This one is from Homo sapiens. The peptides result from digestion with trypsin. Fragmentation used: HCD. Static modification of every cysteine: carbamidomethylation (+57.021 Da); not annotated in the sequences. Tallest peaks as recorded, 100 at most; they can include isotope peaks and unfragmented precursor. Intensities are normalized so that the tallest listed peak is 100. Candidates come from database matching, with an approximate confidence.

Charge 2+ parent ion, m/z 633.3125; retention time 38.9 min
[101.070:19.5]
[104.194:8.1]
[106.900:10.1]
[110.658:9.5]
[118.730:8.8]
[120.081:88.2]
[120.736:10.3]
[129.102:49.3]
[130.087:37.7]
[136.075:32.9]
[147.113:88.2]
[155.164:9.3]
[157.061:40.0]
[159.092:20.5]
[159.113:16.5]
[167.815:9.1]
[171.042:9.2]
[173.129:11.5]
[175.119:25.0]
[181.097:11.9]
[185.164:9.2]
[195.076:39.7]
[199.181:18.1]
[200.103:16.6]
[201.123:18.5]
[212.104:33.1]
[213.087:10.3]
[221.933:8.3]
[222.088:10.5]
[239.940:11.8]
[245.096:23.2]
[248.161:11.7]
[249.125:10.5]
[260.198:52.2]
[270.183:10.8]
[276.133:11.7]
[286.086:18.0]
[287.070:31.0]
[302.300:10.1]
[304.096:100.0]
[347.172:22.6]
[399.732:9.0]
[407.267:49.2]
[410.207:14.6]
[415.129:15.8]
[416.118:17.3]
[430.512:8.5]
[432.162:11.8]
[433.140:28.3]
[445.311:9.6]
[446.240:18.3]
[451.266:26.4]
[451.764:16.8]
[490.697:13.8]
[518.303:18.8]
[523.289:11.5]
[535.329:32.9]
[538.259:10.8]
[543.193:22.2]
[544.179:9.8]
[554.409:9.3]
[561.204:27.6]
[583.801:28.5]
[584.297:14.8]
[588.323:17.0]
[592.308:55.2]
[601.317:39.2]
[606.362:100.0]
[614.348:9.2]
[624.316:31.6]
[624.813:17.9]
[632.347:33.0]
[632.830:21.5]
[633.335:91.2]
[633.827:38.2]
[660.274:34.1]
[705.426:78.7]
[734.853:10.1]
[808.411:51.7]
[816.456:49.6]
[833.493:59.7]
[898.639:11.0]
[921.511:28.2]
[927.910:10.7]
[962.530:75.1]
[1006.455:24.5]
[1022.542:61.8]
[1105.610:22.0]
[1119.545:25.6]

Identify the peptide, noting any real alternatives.
(carb)-Q(deam)MEQVAQFLK - very strong, 99%

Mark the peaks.
immonium Q (101.07); immonium F (120.08); y1-H2O (129.10); y1-NH3 (130.09); y1 (147.11); internal AQ (200.10); y2 (260.20); internal QF (276.13); b2-H2O (286.09); b2-NH3 (287.07); b2 (304.10); internal AQF (347.17); y3 (407.27); b3-H2O (415.13); b3-NH3 (416.12); b3 (433.14); internal VAQF (446.24); y4-NH3 (518.30); y4 (535.33); b4-H2O (543.19); b4-NH3 (544.18); b4 (561.20); y5 (606.36); prec-H2O++ (624.32); prec-H2O++ iso1 (624.81); b5 (660.27); y6 (705.43); y7-NH3 (816.46); y7 (833.49); y8 (962.53)

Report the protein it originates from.
Transgelin (TAGLN, Q01995), residues 90 to 99.

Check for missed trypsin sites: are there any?
The peptide contains none.

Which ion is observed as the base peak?
The identity of the m/z 606.362 peak is y5: the last 5 residues (AQFLK), charge 1+.

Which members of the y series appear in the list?
y1, y2, y3, y4, y5, y6, y7 and y8.